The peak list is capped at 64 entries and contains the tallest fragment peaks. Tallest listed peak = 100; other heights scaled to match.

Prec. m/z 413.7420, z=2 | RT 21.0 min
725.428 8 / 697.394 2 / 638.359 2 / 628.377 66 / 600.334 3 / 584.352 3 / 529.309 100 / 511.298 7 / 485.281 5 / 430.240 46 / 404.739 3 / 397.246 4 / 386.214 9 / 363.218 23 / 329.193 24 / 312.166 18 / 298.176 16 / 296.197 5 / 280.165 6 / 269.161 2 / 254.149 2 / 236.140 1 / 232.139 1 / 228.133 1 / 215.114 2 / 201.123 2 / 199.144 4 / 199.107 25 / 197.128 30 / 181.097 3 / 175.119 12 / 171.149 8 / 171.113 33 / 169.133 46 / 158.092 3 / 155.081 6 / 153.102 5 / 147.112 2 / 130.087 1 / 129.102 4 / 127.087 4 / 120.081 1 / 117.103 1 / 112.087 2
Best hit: TPVVTPGR [99%]
Mods: none
Calculated mass: 825.4709 Da
Precursor error: -1.7 ppm
Matched intensity: 92%
Bonds covered: 7 of 7
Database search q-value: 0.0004
Observed mass: 825.469 Da
Peak annotations: 529.309 = y5 | 628.377 = y6 | 430.240 = y4 | 169.133 = int. PV-CO | 171.113 = a2 | 197.128 = int. PV | 199.107 = b2 | 329.193 = y3 | 363.218 = y7 2+ | 312.166 = y3-NH3 | 298.176 = b3 | 175.119 = y1 | 725.428 = y7 | 171.149 = int. VV-CO | 511.298 = y5-H2O | 155.081 = int. PG | 280.165 = b3-H2O | 296.197 = int. PVV | 127.087 = int. PG-CO | 397.246 = b4 | 199.144 = int. VV | 404.739 = parent-H2O 2+ | 158.092 = y1-NH3 | 181.097 = b2-H2O | 215.114 = y2-NH3 | 201.123 = int. VT | 112.087 = imm R-NH3 | 232.139 = y2

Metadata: The sample comes from Chlorella vulgaris. Sample conditions: material: whole cells; treatment: spark discharge; extract: pellet; time: directly processed. Proteins were digested with trypsin. Acquisition: HCD on Q Exactive.